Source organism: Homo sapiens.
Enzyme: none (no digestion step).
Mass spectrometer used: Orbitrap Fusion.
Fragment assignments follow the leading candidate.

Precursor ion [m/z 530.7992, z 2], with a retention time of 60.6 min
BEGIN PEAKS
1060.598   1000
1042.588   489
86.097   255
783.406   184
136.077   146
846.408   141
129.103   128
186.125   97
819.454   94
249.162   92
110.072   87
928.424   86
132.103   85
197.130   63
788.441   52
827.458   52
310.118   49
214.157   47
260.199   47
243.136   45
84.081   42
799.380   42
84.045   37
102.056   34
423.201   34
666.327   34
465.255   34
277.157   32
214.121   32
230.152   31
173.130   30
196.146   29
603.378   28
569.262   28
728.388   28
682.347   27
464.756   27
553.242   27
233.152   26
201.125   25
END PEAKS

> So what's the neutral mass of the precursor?
Applying (m/z − 1.00728) × 2 yields 1059.584 Da.

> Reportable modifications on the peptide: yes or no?
No modification to report.

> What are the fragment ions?
| m/z | ion |
|---|---|
| 132.103 | y1 +L |
| 260.199 | y2 +K |
| 603.378 | y5 +ELT |
| 819.454 | y7 +SE |
| 465.255 | b8^2 |
| 569.262 | b5-H2O |
| 682.347 | b6-H2O |
| 214.157 | a2 |
| 1060.598 | parent |
| 84.045 | imm(E-H2O) |
| 84.081 | imm(K-NH3) |
| 86.097 | imm(L/I) |
| 102.056 | imm(E) |

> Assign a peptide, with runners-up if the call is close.
1. QLSEELTKL (near certain, 99%)

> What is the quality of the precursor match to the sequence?
Taking 530.7979 as the calculated m/z, the error equals +2.5 ppm.